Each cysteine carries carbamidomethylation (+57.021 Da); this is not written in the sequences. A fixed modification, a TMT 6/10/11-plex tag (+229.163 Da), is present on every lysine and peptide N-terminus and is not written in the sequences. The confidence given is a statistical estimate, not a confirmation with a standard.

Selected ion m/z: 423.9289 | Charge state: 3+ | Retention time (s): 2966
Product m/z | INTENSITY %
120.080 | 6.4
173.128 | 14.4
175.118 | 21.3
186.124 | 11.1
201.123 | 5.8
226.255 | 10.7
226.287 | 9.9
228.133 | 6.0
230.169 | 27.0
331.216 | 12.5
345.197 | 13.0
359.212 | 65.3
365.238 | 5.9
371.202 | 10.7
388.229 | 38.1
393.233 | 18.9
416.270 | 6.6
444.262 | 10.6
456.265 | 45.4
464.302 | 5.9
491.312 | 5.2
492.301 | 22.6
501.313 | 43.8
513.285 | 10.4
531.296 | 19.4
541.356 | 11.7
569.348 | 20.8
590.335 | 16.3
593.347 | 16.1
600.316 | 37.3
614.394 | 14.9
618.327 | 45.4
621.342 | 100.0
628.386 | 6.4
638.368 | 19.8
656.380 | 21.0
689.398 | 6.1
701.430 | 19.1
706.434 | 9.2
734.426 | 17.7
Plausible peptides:
  EPLSLINVR, very high
Formula: C54[13C]4H101N14[15N]O16; Calculated monoisotopic mass: 1268.7655 Da; Precursor mass error: -0.5 ppm; Bonds covered: 7 of 8; From protein: Serine/threonine-protein phosphatase PGAM5, mitochondrial (PGAM5, Q96HS1); Protein's organism: Homo sapiens; Neutral mass: 1268.765 Da
Peak annotations:
173.128	internal LS-CO
175.118	y1
201.123	internal LS
228.133	internal IN
230.169	cleaved tag
331.216	a1
359.212	b1
371.202	y3-NH3
388.229	y3
456.265	b2
501.313	y4
541.356	a3
569.348	b3
614.394	y5
628.386	a4
638.368	b4-H2O
656.380	b4
701.430	y6

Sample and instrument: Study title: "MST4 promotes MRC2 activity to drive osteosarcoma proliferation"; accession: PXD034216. Derived from Homo sapiens. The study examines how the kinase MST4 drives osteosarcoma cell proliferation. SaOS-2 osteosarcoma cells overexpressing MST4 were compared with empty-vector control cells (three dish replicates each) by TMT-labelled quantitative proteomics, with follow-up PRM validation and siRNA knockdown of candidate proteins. Experimental condition: strain: SaOS-2; material: osteosarcoma cells; tmt mix: MST4 overexpression and empty vector control, three replicates each. Cleavage enzyme: trypsin. Mass spectrometer: Orbitrap Fusion. Fragmentation method: HCD.